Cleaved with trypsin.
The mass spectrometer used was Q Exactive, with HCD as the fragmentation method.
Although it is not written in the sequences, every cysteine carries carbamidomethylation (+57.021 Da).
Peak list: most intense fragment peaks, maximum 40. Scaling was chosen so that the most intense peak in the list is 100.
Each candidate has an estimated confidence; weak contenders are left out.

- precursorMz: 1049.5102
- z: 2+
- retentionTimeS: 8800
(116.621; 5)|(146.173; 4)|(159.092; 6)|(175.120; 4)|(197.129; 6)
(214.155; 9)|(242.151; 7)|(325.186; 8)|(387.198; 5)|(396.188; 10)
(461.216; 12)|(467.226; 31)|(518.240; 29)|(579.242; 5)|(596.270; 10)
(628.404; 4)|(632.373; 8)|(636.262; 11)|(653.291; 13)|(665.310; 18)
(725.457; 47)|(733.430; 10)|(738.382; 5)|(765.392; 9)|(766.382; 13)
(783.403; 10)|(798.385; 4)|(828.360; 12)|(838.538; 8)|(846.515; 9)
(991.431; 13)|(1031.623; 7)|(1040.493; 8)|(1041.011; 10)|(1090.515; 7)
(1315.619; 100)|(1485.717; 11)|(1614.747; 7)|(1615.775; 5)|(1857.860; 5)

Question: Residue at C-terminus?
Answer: Residue: lysine (K).

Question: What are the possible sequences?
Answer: QLGNAEGIPQVYYFGPCGK, 99%

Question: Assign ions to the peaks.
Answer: a2 (214.155); b2 (242.151); int. PQV (325.186); b4-NH3 (396.188); y4 (461.216); b5-NH3 (467.226); y5 (518.240); b6-NH3 (596.270); b7-NH3 (653.291); y6 (665.310); b8-H2O (765.392); b8-NH3 (766.382); b8 (783.403); int. PQVYYF (798.385); y7 (828.360); y8 (991.431); precursor-H2O++ (1040.493); precursor-NH3++ (1041.011); y9 (1090.515); y11 (1315.619); y13 (1485.717); y14 (1614.747)

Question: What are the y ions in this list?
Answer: y4, y5, y6, y7, y8, y9, y11, y13 and y14.